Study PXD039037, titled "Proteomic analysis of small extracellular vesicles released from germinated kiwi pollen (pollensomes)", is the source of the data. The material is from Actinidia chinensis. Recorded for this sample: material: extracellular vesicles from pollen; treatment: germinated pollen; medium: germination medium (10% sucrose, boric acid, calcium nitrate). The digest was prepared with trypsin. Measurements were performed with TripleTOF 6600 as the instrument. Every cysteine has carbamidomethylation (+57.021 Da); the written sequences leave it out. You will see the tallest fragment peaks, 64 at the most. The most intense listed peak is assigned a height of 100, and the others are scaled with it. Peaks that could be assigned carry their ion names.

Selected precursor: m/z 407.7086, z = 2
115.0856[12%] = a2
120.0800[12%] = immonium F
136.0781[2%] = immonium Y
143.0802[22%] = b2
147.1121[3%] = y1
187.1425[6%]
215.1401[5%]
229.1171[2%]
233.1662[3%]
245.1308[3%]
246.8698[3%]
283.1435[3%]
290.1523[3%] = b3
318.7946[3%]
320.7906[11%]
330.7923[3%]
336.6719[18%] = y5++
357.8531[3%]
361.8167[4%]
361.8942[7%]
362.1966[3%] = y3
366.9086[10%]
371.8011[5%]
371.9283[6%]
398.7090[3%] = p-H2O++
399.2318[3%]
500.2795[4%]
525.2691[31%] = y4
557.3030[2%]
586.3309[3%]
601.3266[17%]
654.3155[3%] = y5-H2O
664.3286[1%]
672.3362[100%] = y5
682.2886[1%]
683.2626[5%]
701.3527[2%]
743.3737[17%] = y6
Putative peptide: AAFYNTK
Certainty: high, 99%
PTMs: none
Precursor error: +0.7 ppm
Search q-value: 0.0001
Protein match: Pectinesterase (CEY00_Acc02758, A0A2R6RR27)
Protein positions: 183-189
Neutral mass: 813.403 Da